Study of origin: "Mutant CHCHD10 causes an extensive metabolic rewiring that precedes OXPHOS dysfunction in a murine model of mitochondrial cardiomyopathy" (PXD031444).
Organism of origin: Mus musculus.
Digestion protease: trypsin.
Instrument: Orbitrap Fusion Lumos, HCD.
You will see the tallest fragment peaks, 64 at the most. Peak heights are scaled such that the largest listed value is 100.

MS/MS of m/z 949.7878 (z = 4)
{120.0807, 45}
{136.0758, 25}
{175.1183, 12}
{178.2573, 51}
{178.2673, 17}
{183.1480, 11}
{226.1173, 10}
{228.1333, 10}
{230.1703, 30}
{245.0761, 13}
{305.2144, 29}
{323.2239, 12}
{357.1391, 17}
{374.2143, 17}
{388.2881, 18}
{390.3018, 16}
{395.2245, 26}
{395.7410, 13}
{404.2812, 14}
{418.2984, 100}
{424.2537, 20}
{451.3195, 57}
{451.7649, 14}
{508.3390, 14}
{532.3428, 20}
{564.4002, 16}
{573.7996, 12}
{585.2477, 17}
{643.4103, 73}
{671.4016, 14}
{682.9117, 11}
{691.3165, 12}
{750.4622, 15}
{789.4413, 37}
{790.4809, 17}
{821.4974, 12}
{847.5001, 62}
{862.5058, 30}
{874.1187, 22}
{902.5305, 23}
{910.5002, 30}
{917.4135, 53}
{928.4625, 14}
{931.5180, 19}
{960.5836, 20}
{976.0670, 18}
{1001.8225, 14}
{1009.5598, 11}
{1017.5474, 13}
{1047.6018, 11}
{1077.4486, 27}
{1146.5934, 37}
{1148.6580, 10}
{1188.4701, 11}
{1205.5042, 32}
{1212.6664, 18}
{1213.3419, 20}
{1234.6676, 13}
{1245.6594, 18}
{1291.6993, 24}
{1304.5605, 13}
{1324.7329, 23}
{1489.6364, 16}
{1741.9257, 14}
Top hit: [TMTpro]-LPQFGISTPGSDLDINIK[TMTpro]GPQVC[Carbamidomethyl]GELK[TMTpro] 99%
Calculated monoisotopic mass: 3795.1062 Da
Error: +4.2 ppm
Backbone bonds with an ion: 15 of 26
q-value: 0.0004
Source protein: AHNAK nucleoprotein (Ahnak, E9Q616)
Location: 5188-5214
Order not fixed by the main ion series: P2-Q3, S7-T8, P9-I15, N16-I17, P20-Q21, G24-E25
What each peak is:
120.0807,immonium F
226.1173,int. PQ
228.1333,int. IN
305.2144,tag ion
357.1391,int. PGSD
390.3018,a1
418.2984,b1
451.3195,y1
564.4002,y2
585.2477,int. PGSDLD
643.4103,b3
750.4622,y4
790.4809,b4
847.5001,b5
862.5058,y10(2+)
910.5002,y5
960.5836,b6
976.0670,y12(2+)
1009.5598,y6
1148.6580,b8
1234.6676,y8
1291.6993,y9
1324.7329,y19(2+)